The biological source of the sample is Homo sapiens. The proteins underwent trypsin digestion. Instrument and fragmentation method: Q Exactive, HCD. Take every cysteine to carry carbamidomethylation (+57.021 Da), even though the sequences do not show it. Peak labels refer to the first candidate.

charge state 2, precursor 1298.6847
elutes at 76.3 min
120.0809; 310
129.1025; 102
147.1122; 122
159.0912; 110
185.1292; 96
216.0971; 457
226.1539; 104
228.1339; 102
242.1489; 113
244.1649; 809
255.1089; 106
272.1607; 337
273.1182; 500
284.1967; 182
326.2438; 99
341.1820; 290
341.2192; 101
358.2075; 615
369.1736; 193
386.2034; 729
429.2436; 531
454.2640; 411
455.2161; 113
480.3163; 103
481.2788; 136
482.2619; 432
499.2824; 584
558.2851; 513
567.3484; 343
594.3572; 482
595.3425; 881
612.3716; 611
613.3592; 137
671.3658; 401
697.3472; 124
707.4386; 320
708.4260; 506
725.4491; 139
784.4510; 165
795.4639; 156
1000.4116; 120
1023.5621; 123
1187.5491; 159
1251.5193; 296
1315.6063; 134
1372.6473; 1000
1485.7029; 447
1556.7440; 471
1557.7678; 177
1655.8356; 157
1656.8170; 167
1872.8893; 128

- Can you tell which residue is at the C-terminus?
  Lysine, K.

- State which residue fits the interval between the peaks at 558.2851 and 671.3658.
  Gap 113.0807: leucine or isoleucine (L/I), residue mass 113.0841.

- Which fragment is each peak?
  1372.6473 y12, 595.3425 b6-NH3, 244.1649 y2, 386.2034 b4, 358.2075 y3, 612.3716 b6, 499.2824 b5, 429.2436 y4, 558.2851 y5, 708.4260 b7-NH3, 273.1182 b3, 594.3572 b6-H2O, 216.0971 b2, 482.2619 b5-NH3, 671.3658 y6, 272.1607 TGL internal, 707.4386 b7-H2O, 341.1820 y3-NH3, 369.1736 b4-NH3, 284.1967 GLL internal, 784.4510 y7, 1655.8356 y15, 795.4639 b8-NH3, 725.4491 b7, 481.2788 b5-H2O, 1023.5621 b10-NH3, 147.1122 y1, 242.1489 ALG internal, 255.1089 b3-H2O, 226.1539 y2-H2O, 129.1025 y1-H2O, 341.2192 VALG internal, 185.1292 AL internal

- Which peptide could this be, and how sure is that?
  1. NTGLLLLSEVALGQCNELLEANPK: 99%

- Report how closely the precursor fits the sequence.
  The expected m/z is 1298.6862, making the error -1.1 ppm.

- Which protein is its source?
  Poly [ADP-ribose] polymerase 2 (PARP2, Q9UGN5), residues 481 to 504.

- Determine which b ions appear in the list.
  b2, b3, b4, b5, b6 and b7.